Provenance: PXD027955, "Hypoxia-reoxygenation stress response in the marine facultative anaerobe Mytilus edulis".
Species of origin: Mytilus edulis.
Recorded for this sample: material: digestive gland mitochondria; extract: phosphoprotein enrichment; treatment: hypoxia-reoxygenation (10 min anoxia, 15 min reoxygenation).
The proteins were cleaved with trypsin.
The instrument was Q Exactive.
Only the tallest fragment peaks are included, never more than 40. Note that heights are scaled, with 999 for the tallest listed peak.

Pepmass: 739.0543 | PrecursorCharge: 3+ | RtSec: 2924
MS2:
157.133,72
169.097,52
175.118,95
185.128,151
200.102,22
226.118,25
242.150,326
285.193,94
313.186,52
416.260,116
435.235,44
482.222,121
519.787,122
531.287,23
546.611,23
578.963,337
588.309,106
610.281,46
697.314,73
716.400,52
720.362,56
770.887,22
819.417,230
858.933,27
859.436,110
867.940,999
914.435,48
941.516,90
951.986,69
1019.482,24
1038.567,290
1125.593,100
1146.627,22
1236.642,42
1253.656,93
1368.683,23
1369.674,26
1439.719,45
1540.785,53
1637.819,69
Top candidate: LAGAPAPPTADQSPPQKGDAVAR, 99%
Precursor error: +0.8 ppm | Species: Mytilus edulis | Stretches of unproven order: L1-A2, P5-A6, P15-Q16, A20-A22
Peak assignments: 157.13 -> a2, 169.10 -> int(AP), 175.12 -> y1, 185.13 -> b2, 200.10 -> int(AGA), 226.12 -> int(PQ), 242.15 -> b3, 285.19 -> a4, 313.19 -> b4, 416.26 -> y4, 482.22 -> int(PPTAD), 519.79 -> y10++, 531.29 -> y5, 588.31 -> y6, 610.28 -> int(PPTADQ), 716.40 -> y7, 720.36 -> y14++, 770.89 -> y15++, 819.42 -> y16++, 858.93 -> y17-H2O++, 867.94 -> y17++, 941.52 -> y9, 951.99 -> y19++, 1038.57 -> y10, 1125.59 -> y11, 1253.66 -> y12, 1368.68 -> y13, 1369.67 -> y13 iso1, 1439.72 -> y14, 1637.82 -> y16